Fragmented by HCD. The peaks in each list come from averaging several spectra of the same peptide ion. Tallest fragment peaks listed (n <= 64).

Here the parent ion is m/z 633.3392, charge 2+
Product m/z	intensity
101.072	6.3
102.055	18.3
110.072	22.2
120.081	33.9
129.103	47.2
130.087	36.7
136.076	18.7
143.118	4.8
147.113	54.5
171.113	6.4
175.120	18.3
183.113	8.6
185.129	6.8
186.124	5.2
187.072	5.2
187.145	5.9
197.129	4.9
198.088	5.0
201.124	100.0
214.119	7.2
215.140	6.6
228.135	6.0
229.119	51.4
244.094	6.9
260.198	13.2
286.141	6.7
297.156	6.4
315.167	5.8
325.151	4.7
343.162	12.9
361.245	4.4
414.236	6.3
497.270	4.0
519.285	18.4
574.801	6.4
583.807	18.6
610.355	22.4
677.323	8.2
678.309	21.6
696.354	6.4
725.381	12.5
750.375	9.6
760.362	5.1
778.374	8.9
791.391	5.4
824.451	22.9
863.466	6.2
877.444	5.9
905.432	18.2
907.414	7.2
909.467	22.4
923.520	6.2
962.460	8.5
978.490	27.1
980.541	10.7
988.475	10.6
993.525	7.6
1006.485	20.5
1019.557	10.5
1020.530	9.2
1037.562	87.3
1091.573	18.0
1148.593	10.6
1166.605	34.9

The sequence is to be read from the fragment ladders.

Given a precursor m/z of 633.3392 and a charge of 2+, the neutral mass equals 1264.664 Da.

y series, C-terminal end first, starting from the mass of water plus a proton (19.018):
y1 147.113: +128.095 = K
y2 260.198: +113.085 = L/I
y3 361.245: +101.047 = T
y ion 725.381: +364.136 = a gap of unknown composition
y ion 824.451: +99.070 = V
y ion 923.520: +99.069 = V
y ion 980.541: +57.021 = G
y ion 1037.562: +57.021 = G
y ion 1166.605: +129.043 = E
How far from the last y ion to MH+? 99.07 = V

Here is the b series, read from the N-terminus and starting from a proton (1.007):
b2 229.119: +228.112 = a gap that may be D + L/I, or E + V, or M + P (this step gives no order)
b3 286.141: +57.022 = G
b4 343.162: +57.021 = G
b ion 678.309: +335.147 = a gap of unknown composition
b ion 791.391: +113.082 = L/I
b ion 905.432: +114.041 = N
b ion 1006.485: +101.053 = T
Last b -> MH+ - H2O (whole peptide): 241.18 = a gap that may be K + L/I (this step gives no order)

Joining the ladders at b 678.309 and y 725.381: 137.01 = D(+21.98)

Result: VEGGVVD[Cation:Na]LNTLK, 1264.664 Da (calculated). The ladders do not distinguish L from I.

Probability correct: 0.99
Fragment ions:
201.12  a2
1037.56  y10
147.11  y1
229.12  b2
129.10  y1-H2O
130.09  y1-NH3
1166.61  y11
978.49  a10
824.45  y7
678.31  b7
1006.49  b10
583.81  y11^2
519.29  y10^2
102.06  imm. E
905.43  b9
260.20  y2
343.16  b4
725.38  y6
980.54  y9
988.48  b10-H2O
1148.59  y11-H2O
1019.56  y10-H2O
1020.53  y10-NH3
214.12  int GGV
244.09  int EGG
286.14  b3
215.14  int TL
574.80  y11-H2O^2
923.52  y8
228.14  int LN
877.44  a9
187.15  int TL-CO
315.17  a4
791.39  b8
187.07  int EG
197.13  int TL-H2O
325.15  b4-H2O
361.25  y3